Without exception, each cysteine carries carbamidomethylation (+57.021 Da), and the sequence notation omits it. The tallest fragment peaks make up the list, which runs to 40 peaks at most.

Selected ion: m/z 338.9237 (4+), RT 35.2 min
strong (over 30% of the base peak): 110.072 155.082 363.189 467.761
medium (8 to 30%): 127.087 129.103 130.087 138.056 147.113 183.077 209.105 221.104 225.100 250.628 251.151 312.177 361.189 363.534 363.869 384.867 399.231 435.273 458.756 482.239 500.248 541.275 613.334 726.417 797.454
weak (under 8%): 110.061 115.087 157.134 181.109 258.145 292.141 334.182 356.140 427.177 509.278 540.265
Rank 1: EAAM(+15.99)HALLHSEK
Chance of being right: 99%
Precursor error: +7.6 ppm
Share of listed intensity explained: 67%
Backbone bonds with an ion: 9 of 11
Organism: Homo sapiens
Neutral mass: 1351.666 Da
Fragment assignments:
110.072: imm(H)
129.103: y1-H2O
130.087: y1-NH3
147.113: y1
181.109: internal-HA-CO
183.077: b2-H2O
209.105: internal-HA
225.100: internal-HS
250.628: y4²⁺
251.151: internal-LH
258.145: y2-H2O
312.177: y8³⁺
356.140: internal-AM(+15.99)H
361.189: y9³⁺
363.189: y3
384.867: y10³⁺
399.231: y7²⁺
427.177: internal-AAM(+15.99)H
435.273: internal-HALL
458.756: y8-H2O²⁺
467.761: y8²⁺
482.239: y4-H2O
500.248: y4
509.278: y9-CH4SO²⁺
541.275: y9²⁺
613.334: y5
726.417: y6
797.454: y7

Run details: The sample was prepared from Homo sapiens. The proteins had been digested by trypsin. Peptide fragmentation: HCD.